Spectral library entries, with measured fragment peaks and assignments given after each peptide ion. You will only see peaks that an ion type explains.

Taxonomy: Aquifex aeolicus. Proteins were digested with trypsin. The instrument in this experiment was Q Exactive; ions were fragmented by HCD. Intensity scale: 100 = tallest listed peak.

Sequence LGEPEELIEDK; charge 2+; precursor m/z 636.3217
171.113 / 53 b2
262.140 / 18 y2
300.156 / 25 b3
356.143 / 11 int(EPE)
391.183 / 15 y3
469.229 / 12 int(PEEL)
486.748 / 80 y8++
504.268 / 13 y4
551.266 / 11 y9++
617.352 / 17 y5
746.390 / 18 y6
875.424 / 15 y7
972.485 / 100 y8
1125.513 / 18 b10
1158.557 / 23 y10
How sure: 0.99

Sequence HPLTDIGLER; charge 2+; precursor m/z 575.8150
158.092 / 2 y1-NH3
175.119 / 12 y1
183.149 / 13 int(PL-CO)
207.124 / 1 a2
211.144 / 7 int(PL)
215.139 / 1 int(LT)
235.119 / 33 b2
287.135 / 1 y2-NH3
304.163 / 1 y2
312.189 / 1 int(PLT)
330.193 / 14 b3-H2O
348.202 / 2 b3
427.217 / 3 int(PLTD)
474.268 / 7 y4
498.280 / 6 y9-H2O++
507.285 / 18 y9++
540.301 / 1 int(PLTDI)
546.269 / 5 b5-H2O
564.279 / 2 b5
566.809 / 100 p-H2O++
587.351 / 21 y5
702.379 / 7 y6
716.371 / 2 b7-H2O
803.426 / 35 y7
829.457 / 2 b8-H2O
847.472 / 1 b8
898.493 / 1 y8-H2O
916.510 / 34 y8
948.511 / 1 a9
958.502 / 3 b9-H2O
976.511 / 2 b9
1013.562 / 50 y9
How sure: 0.99